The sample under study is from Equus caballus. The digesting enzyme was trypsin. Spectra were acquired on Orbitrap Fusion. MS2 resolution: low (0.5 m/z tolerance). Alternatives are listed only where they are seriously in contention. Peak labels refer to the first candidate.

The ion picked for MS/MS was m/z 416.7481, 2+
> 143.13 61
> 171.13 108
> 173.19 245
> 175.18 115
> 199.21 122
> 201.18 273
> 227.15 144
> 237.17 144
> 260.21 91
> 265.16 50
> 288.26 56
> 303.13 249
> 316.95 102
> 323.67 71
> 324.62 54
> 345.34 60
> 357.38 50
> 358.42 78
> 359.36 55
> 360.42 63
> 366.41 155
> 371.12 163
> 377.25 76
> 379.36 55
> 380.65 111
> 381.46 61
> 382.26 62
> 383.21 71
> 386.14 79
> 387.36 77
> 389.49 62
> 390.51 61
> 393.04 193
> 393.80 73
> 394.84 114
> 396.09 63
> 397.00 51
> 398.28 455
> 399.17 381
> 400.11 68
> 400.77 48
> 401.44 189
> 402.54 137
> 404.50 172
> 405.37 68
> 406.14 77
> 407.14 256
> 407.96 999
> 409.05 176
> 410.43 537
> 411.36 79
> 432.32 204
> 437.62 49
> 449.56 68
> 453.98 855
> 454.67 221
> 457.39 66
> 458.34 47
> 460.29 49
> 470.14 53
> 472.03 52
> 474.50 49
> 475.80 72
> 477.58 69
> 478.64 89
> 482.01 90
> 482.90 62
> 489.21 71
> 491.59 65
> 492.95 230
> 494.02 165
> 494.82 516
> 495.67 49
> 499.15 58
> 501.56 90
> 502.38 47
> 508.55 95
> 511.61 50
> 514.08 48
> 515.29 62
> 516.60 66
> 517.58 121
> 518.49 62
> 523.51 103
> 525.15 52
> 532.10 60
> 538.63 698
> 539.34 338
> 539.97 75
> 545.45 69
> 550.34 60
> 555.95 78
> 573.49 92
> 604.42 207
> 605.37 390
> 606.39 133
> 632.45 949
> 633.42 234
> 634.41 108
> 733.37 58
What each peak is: y1 +R 175.18 | y3 +VA 345.34 | y4 +S 432.32 | y5 +I 545.45 | y6 +S 632.45 | y6++ 316.95 | b2 +SI 201.18 | b3 +S 288.26 | b4 +I 401.44 | b4-H2O 383.21 | a2 173.19 | a3 260.21 | prec-H2O++ 407.96 | y6 isotope 633.42
Rank 1: SISISVAR
Est. probability: 0.60
Measured neutral mass: 831.482 Da